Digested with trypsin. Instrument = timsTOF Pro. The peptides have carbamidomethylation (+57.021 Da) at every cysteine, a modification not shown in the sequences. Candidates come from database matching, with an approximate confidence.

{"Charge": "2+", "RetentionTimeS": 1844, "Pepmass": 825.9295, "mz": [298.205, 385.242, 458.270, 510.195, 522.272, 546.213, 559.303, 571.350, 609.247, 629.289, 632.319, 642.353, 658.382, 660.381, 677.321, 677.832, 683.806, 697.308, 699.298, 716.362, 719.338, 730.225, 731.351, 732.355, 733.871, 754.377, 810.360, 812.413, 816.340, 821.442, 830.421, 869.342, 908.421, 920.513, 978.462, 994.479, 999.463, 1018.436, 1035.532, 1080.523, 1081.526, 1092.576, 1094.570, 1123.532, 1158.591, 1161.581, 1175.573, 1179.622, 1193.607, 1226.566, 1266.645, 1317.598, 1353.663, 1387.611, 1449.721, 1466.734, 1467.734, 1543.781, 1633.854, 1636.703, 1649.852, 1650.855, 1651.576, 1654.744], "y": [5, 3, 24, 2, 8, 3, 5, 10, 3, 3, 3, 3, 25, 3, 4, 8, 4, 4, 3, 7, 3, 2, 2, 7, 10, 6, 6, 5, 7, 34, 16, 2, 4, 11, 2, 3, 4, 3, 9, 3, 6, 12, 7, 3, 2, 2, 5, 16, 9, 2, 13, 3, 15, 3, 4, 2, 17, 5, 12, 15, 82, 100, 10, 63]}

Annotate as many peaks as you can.
458.270: y4, 571.350: y5, 658.382: y6, 821.442: y7, 920.513: y8, 1035.532: y9, 1092.576: y10, 1266.645: y12, 1353.663: y13, 677.321: y13^2, 1466.734: y14, 733.871: y14^2, 298.205: b3, 385.242: b4, 559.303: b6, 731.351: b8, 830.421: b9, 1080.523: b11, 1193.607: b12, 1161.581: y11-H2O, 1449.721: y14-NH3, 812.413: b9-H2O, 1175.573: b12-H2O, 1650.855: parent

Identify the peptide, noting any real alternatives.
IALSSSGDVYSLPVSR - 99%

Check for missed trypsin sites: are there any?
Zero missed sites.

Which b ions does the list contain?
b3, b4, b6, b8, b9, b11 and b12.

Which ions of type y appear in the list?
y4, y5, y6, y7, y8, y9, y10, y12, y13 and y14.

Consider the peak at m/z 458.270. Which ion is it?
m/z 458.270 is assigned as y4, that is, the last 4 residues (PVSR), charge 1+.